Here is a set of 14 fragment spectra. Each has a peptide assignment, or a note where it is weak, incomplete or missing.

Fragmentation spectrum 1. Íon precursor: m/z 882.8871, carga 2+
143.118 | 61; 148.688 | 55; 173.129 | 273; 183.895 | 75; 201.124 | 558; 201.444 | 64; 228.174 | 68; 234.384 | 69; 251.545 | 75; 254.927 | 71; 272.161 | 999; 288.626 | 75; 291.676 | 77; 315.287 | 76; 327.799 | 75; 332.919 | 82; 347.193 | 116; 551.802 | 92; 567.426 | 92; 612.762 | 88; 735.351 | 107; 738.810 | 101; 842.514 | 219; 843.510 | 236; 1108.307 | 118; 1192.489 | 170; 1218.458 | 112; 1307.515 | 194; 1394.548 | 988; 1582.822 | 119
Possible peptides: {"SLAVSDEEEAEEEAEK": "very likely, 90%"}
Matched intensity: 60%
Cleavages seen: 6 of 15
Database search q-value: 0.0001
Observed mass: 1763.760 Da
Annotated peaks: 173.129 [a2], 201.124 [b2], 272.161 [b3], 347.193 [y3], 1192.489 [y10], 1307.515 [y11], 1394.548 [y12]

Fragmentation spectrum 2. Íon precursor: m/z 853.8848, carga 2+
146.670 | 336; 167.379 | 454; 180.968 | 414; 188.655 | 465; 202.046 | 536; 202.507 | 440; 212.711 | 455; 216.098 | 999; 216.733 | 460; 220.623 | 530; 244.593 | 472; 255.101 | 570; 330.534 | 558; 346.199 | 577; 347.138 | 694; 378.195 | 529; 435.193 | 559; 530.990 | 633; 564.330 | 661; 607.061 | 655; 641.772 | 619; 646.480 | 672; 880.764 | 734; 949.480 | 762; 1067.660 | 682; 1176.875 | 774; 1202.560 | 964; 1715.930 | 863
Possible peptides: {"SQMASPDENVSSGELR": "toss-up, 60%", "another sequence or form": "toss-up, 40%"}
Observed mass: 1705.755 Da
Annotated peaks: 216.098 [b2], 347.138 [b3], 1202.560 [y11]

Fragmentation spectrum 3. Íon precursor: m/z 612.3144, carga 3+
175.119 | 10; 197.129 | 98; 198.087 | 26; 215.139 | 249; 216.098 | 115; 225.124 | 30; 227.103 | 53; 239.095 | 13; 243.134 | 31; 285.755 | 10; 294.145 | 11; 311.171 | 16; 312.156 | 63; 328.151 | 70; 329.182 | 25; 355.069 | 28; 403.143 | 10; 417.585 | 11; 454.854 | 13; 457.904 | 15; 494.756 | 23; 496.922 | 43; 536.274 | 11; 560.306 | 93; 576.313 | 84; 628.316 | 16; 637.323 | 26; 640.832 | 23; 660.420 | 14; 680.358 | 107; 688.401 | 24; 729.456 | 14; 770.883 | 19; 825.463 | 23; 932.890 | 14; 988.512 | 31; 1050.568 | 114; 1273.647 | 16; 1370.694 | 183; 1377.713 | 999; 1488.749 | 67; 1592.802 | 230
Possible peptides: {"EISQPETPQHKPSTQK": "near certain, 99%"}
Matched intensity: 80%
Cleavages seen: 8 of 15
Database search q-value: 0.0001
Observed mass: 1833.921 Da
Annotated peaks: 198.087 [int SQ-H2O], 215.139 [a2], 216.098 [int SQ], 225.124 [b2-H2O], 227.103 [int PE], 243.134 [b2], 311.171 [int ISQ-H2O], 312.156 [b3-H2O], 328.151 [int PET], 329.182 [int ISQ], 560.306 [y5], 576.313 [y10^2+], 640.832 [y11^2+], 680.358 [y12-H2O^2+], 688.401 [y6], 825.463 [y7], 1050.568 [y9], 1377.713 [y12], 1488.749 [y13-NH3], 1592.802 [y14]

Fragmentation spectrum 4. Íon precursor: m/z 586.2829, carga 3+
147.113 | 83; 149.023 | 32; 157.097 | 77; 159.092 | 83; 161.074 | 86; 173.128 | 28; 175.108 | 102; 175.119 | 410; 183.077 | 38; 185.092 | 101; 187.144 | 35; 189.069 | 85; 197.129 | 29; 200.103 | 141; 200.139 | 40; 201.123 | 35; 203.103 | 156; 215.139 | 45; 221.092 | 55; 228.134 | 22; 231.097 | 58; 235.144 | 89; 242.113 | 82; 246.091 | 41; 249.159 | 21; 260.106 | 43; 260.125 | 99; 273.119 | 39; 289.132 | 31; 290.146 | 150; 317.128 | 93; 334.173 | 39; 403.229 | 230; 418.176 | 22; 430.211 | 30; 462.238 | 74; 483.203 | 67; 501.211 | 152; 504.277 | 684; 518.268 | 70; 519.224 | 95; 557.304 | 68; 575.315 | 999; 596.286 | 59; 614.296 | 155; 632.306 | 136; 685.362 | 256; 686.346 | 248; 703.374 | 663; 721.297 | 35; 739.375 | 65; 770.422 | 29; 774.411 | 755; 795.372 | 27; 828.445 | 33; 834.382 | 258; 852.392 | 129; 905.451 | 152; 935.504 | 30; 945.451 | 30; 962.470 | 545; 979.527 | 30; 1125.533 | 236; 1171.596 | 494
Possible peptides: {"TTGMGAIYGMAQATIDR": "near certain, 99%"}
Matched intensity: 82%
Cleavages seen: 13 of 16
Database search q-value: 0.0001
Observed mass: 1755.827 Da
Annotated peaks: 161.074 [int GM-CO], 175.108 [a2], 175.119 [y1], 185.092 [b2-H2O], 187.144 [int TI-CO], 189.069 [int GM], 197.129 [int TI-H2O], 200.103 [int AQ], 203.103 [b2], 215.139 [int TI], 221.092 [int YG], 242.113 [b3-H2O], 246.091 [int GMG], 260.106 [int MGA], 260.125 [b3], 273.119 [y2-NH3], 290.146 [y2], 317.128 [int GMGA], 334.173 [int IYG], 403.229 [y3], 501.211 [b6-H2O], 504.277 [y4], 519.224 [b6], 557.304 [y5-H2O], 575.315 [y5], 614.296 [b7-H2O], 632.306 [b7], 685.362 [y6-H2O], 686.346 [y6-NH3], 703.374 [y6], 774.411 [y7], 795.372 [b8], 834.382 [b9-H2O], 852.392 [b9], 905.451 [y8], 945.451 [y9-NH3], 962.470 [y9], 1125.533 [y10]

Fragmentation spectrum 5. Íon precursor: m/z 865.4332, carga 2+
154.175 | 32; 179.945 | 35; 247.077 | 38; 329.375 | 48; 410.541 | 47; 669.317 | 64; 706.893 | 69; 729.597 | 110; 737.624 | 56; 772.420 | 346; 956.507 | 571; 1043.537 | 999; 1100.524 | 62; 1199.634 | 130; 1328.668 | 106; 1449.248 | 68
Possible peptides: {"GSSVAEGVSPSPPTAATSK": "very likely, 90%"}
Matched intensity: 80%
Cleavages seen: 5 of 18
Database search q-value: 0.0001
Observed mass: 1728.852 Da
Annotated peaks: 669.317 [b8-H2O], 772.420 [y8], 956.507 [y10], 1043.537 [y11], 1199.634 [y13], 1328.668 [y14]

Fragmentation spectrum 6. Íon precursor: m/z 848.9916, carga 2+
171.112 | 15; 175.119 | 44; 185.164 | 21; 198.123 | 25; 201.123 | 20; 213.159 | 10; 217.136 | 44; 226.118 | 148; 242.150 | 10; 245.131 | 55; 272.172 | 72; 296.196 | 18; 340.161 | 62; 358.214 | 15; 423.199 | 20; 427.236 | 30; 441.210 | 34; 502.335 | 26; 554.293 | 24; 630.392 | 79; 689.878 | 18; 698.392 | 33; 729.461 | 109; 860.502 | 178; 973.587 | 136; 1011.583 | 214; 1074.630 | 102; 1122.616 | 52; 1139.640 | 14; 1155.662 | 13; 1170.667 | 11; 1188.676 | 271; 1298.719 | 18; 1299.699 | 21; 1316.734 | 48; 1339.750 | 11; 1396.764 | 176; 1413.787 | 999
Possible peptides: {"LGIPQNTLMVQTLLR": "near certain, 99%"}
Matched intensity: 83%
Cleavages seen: 11 of 14
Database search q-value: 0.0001
Observed mass: 1695.969 Da
Annotated peaks: 171.112 [b2], 175.119 [y1], 198.123 [int PQ-CO], 217.136 [int LM-CO], 226.118 [int PQ], 245.131 [int LM], 340.161 [int PQN], 441.210 [int PQNT], 502.335 [y4], 554.293 [int PQNTL], 630.392 [y5], 698.392 [y12-H2O^2+], 729.461 [y6], 860.502 [y7], 973.587 [y8], 1074.630 [y9], 1170.667 [y10-H2O], 1188.676 [y10], 1298.719 [y11-H2O], 1299.699 [y11-NH3], 1316.734 [y11], 1396.764 [y12-NH3], 1413.787 [y12]

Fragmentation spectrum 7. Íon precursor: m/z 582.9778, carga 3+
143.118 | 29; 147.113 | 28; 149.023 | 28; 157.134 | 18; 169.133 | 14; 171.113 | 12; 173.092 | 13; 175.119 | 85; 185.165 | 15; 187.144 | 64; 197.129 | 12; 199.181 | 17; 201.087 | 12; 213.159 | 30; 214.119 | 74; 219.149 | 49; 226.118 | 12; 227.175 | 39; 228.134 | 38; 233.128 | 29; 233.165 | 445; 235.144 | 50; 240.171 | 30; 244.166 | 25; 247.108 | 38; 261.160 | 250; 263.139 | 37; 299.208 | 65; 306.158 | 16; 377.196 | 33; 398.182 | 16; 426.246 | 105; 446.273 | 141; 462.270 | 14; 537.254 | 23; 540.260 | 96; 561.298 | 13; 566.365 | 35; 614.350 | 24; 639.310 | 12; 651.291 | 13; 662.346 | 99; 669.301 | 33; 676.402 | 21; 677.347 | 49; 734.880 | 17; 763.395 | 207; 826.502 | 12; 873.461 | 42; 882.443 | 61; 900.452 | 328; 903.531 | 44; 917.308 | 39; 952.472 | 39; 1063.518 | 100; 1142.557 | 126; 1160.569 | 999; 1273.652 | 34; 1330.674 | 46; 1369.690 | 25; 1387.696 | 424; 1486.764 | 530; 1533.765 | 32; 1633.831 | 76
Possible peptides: {"IFVGGLPYHTTDASLR": "near certain, 99%"}
Matched intensity: 76%
Cleavages seen: 13 of 15
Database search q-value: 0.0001
Observed mass: 1745.912 Da
Annotated peaks: 143.118 [int GL-CO], 171.113 [int GL], 175.119 [y1], 214.119 [int VGG], 228.134 [int GGL], 233.165 [a2], 261.160 [b2], 398.182 [int PYH], 446.273 [y4], 561.298 [y5], 662.346 [y6], 734.880 [y14-H2O^2+], 763.395 [y7], 882.443 [y8-H2O], 900.452 [y8], 1063.518 [y9], 1142.557 [y10-H2O], 1160.569 [y10], 1273.652 [y11], 1330.674 [y12], 1369.690 [y13-H2O], 1387.696 [y13], 1486.764 [y14], 1633.831 [y15]

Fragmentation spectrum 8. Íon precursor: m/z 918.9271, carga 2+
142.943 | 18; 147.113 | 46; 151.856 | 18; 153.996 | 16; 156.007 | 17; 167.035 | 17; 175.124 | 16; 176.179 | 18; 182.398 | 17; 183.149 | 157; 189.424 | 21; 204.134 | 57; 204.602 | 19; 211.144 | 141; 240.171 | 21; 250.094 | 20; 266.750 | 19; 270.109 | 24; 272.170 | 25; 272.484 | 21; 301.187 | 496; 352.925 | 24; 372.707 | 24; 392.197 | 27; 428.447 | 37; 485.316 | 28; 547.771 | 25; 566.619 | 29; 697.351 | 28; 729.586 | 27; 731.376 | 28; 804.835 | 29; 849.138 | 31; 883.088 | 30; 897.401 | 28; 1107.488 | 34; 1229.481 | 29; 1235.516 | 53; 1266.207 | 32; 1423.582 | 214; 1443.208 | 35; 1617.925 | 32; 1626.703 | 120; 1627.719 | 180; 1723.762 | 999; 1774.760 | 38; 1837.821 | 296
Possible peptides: {"LPPFFEGNGTETMDPGK": "very likely, 90%"}
Matched intensity: 64%
Cleavages seen: 7 of 16
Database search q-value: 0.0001
Observed mass: 1835.840 Da
Annotated peaks: 147.113 [y1], 183.149 [a2], 204.134 [y2], 211.144 [b2], 270.109 [int DPG], 301.187 [y3], 392.197 [int PFF], 731.376 [b6], 1235.516 [y12], 1626.703 [y15], 1627.719 [y15 M+1], 1723.762 [y16]

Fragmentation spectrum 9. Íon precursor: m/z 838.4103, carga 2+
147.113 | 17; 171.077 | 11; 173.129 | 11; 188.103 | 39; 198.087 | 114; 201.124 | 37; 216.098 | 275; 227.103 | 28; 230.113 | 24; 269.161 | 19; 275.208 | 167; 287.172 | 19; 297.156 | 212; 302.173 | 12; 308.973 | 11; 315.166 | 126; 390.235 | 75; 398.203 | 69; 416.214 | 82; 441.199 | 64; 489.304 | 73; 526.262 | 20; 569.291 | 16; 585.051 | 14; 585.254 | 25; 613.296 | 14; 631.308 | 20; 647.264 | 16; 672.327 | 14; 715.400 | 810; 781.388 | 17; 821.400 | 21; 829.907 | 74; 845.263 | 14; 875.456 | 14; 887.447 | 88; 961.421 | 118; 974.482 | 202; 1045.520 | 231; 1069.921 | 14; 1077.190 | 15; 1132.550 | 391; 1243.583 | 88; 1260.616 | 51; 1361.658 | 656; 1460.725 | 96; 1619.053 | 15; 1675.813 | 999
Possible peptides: {"NTVTQSASGDPEVDKK": "near certain, 99%"}
Matched intensity: 95%
Cleavages seen: 13 of 15
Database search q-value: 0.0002
Observed mass: 1674.806 Da
Annotated peaks: 147.113 [y1], 173.129 [int TV-CO], 188.103 [a2], 198.087 [b2-H2O], 201.124 [int TV], 216.098 [b2], 227.103 [int PE], 230.113 [int TQ], 275.208 [y2], 287.172 [a3], 297.156 [b3-H2O], 302.173 [int TVT], 315.166 [b3], 390.235 [y3], 398.203 [b4-H2O], 416.214 [b4], 441.199 [int DPEV], 489.304 [y4], 526.262 [b5-H2O], 569.291 [int PEVDK], 613.296 [b6-H2O], 631.308 [b6], 672.327 [y13-H2O^2+], 715.400 [y6], 781.388 [y15^2+], 887.447 [y8], 961.421 [b10], 974.482 [y9], 1045.520 [y10], 1132.550 [y11], 1243.583 [y12-NH3], 1260.616 [y12], 1361.658 [y13], 1460.725 [y14], 1675.813 [precursor]

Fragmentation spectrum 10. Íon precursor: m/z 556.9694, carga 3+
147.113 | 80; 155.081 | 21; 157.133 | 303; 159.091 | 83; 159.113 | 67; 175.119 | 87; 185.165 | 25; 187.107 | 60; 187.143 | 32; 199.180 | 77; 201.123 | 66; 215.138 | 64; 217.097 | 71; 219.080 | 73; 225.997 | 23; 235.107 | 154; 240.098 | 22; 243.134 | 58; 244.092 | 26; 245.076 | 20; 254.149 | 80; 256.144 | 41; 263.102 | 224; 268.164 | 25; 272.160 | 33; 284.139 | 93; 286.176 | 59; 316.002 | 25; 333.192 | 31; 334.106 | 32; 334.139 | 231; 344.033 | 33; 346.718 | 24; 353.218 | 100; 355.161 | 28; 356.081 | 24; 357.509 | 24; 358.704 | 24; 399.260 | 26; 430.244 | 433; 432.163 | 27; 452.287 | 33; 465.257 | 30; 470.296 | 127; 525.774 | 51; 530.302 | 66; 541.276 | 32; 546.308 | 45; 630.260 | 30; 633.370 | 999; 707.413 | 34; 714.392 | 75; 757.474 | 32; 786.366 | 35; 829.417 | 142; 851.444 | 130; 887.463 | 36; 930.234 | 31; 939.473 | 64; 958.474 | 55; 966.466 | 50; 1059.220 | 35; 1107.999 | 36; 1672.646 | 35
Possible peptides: {"ALSVVLEQDGVQPWK": "near certain, 99%"}
Matched intensity: 33%
Cleavages seen: 7 of 14
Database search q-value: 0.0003
Observed mass: 1667.886 Da
Annotated peaks: 147.113 [y1], 157.133 [a2], 159.091 [Imm-W], 254.149 [b3-H2O], 268.164 [int SVV-H2O], 272.160 [b3], 286.176 [int SVV], 333.192 [y2], 353.218 [b4-H2O], 399.260 [int LSVV], 430.244 [y3], 452.287 [b5-H2O], 470.296 [b5], 541.276 [y4-NH3], 714.392 [y6], 829.417 [y7], 939.473 [y8-H2O]

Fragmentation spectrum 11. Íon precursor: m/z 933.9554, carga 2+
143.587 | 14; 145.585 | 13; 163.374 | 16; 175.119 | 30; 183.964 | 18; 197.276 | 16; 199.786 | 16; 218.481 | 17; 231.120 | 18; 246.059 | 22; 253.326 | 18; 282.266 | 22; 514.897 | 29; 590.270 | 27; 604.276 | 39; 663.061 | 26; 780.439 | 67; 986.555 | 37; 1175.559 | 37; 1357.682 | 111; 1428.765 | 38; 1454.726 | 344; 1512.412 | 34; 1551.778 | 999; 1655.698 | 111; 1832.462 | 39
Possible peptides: {"EWPPPEDDQLPFGALR": "very likely, 90%"}
Matched intensity: 69%
Cleavages seen: 4 of 15
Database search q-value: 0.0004
Observed mass: 1865.896 Da
Annotated peaks: 175.119 [y1], 1357.682 [y12], 1454.726 [y13], 1551.778 [y14]

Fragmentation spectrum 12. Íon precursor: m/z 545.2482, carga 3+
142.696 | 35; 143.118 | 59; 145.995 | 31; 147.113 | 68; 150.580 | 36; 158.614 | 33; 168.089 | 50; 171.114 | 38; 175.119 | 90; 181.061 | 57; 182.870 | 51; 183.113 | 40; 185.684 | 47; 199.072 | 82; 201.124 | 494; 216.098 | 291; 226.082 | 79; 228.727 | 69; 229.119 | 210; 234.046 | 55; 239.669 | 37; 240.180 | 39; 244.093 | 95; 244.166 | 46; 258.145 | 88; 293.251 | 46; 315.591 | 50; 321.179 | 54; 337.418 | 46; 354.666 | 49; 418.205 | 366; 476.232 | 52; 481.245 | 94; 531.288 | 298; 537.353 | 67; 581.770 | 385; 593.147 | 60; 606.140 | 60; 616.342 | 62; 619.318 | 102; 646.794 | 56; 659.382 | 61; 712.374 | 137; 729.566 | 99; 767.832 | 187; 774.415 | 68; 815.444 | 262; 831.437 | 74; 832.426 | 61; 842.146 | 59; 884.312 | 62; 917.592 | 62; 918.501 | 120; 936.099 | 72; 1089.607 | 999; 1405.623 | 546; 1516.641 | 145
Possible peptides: {"VENESDEGDKIQDR": "near certain, 99%"}
Matched intensity: 48%
Cleavages seen: 9 of 13
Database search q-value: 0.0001
Observed mass: 1632.723 Da
Annotated peaks: 175.119 [y1], 201.124 [a2], 216.098 [int EN-CO], 226.082 [int EN-H2O], 229.119 [b2], 244.093 [int EN], 418.205 [y3], 531.288 [y4], 581.770 [y10^2+], 659.382 [y5], 767.832 [y13^2+], 774.415 [y6], 831.437 [y7], 1405.623 [y12], 1516.641 [y13-H2O]

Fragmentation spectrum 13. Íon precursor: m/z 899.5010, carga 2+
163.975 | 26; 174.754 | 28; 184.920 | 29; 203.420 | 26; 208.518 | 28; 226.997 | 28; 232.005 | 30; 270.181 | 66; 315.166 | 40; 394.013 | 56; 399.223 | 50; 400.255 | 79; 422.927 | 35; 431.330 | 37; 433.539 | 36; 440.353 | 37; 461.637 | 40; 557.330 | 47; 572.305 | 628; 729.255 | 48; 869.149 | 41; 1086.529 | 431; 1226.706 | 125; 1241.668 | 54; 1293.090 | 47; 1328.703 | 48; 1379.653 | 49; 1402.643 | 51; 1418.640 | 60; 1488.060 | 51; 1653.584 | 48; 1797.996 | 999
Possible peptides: {"VKLESPTVSTLAPPSSGK": "toss-up, 60%", "another sequence or form": "toss-up, 40%"}
Observed mass: 1796.987 Da
Annotated peaks: 557.330 [b5], 572.305 [y6], 1226.706 [b12], 1241.668 [y13], 1328.703 [y14], 1797.996 [precursor]

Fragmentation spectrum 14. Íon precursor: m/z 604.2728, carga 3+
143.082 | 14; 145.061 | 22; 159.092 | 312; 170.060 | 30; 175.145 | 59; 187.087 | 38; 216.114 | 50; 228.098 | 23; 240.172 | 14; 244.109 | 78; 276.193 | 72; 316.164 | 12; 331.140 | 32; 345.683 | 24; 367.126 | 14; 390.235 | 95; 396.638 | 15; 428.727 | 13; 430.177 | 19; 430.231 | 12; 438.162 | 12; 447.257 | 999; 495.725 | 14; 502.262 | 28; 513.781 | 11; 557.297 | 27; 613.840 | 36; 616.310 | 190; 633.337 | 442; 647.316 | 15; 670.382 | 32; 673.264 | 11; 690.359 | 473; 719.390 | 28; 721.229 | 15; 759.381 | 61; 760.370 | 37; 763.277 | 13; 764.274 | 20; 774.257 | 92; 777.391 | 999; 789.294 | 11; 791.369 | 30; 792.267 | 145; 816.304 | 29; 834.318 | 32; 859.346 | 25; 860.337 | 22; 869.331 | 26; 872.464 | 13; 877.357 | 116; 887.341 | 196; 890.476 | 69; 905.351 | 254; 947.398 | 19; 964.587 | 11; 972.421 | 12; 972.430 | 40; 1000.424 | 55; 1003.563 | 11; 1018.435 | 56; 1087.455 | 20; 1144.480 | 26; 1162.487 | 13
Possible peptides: {"VTETSSSEPMPEYEPK": "toss-up, 60%", "another sequence or form": "toss-up, 40%"}
Observed mass: 1809.797 Da
Annotated peaks: 495.725 [y8^2+], 647.316 [y5-H2O], 972.430 [y8-H2O]

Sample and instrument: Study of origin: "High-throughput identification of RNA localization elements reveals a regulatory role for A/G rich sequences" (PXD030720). The sample analysed here came from Mus musculus. The study identifies RNA sequence elements in mouse 3′ UTRs that direct transcripts to neurites, using a massively parallel reporter assay in neuronal cell lines. Proteins binding the identified localization elements were found by pull-down with desthiobiotinylated RNA probes from lysates of differentiated CAD or N2a cells, followed by LC-MS/MS. The peptides come from proteins digested with trypsin. Spectrometer: Q Exactive HF. Note that fragments of known charge are reported as if singly charged.